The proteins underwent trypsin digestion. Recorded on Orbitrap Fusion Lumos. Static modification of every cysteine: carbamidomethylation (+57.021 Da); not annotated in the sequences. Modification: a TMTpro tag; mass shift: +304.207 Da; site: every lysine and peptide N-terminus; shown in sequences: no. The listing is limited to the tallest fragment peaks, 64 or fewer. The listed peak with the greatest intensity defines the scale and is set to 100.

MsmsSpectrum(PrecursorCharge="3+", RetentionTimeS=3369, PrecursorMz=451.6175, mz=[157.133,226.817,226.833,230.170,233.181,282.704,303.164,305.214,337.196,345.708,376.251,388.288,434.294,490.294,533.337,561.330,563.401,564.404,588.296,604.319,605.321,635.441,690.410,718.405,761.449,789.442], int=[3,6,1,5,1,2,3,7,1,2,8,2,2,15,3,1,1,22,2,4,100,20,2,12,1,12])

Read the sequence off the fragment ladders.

The precursor ion at m/z 451.6175 carries charge 3+, so its neutral mass is 1351.831 Da.

b ions: N-terminus first, starting mass one proton (1.007):
b1 376.251: +375.244 = A with the terminal +304.21
b2 490.294: +114.043 = N
b3 605.321: +115.027 = D
b4 718.405: +113.084 = L/I
b5 789.442: +71.037 = A
Remainder from the last b ion to MH+ minus water: 545.39 = possibly K(+304.21) + L/I (order not shown)

These singly charged ions give only part of the sequence: ANDLA<545.39>. Mass does not tell L from I, so L stands for either.

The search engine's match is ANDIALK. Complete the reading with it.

545.39: LK[TMTpro], 545.386 by calculation
Total: 1351.832 Da calculated, 1351.831 Da from the precursor.

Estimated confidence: firm
Identified fragments:
282.704,y2++
305.214,whole tag
376.251,b1
434.294,y1-NH3
490.294,b2
564.404,y2
588.296,b3-NH3
605.321,b3
635.441,y3
690.410,a4
718.405,b4
761.449,a5
789.442,b5